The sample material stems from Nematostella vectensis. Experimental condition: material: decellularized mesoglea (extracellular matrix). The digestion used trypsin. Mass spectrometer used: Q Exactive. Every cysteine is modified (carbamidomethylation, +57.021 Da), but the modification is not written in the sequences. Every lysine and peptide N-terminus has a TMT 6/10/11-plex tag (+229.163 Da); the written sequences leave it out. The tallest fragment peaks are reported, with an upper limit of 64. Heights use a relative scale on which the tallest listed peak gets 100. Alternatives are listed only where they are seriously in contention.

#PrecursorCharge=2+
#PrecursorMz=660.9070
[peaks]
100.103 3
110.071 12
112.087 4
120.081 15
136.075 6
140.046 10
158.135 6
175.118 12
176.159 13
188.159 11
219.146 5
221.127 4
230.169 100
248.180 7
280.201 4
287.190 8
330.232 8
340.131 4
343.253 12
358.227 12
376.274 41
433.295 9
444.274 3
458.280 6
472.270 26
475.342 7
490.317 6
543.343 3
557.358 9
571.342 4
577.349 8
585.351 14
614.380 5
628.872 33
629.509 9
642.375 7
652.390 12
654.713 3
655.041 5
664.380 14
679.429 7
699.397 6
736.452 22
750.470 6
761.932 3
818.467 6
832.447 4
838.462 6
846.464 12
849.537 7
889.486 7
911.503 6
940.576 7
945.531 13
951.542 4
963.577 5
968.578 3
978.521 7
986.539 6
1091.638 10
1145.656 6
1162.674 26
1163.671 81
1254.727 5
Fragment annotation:
mz,ion
376.27,y1
475.34,y2
679.43,y4
736.45,y5
849.54,y6
963.58,y7
287.19,b1
358.23,b2
472.27,b3
585.35,b4
642.38,b5
699.40,b6
846.46,b7
945.53,b8
330.23,a2
444.27,a3
557.36,a4
614.38,a5
818.47,a7
652.39,parent-NH3++
120.08,imm F
230.17,tag ion
ID: GANIGGFVK
Match confidence: near certain, 99%
PTMs: only the fixed ones
Molecular formula: C55[13C]8H103N13[15N]2O15
Theoretical neutral mass: 1319.7967 Da
Share of listed intensity explained: 46%
Bonds covered: 8 of 8
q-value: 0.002
Order not fixed by the main ion series: none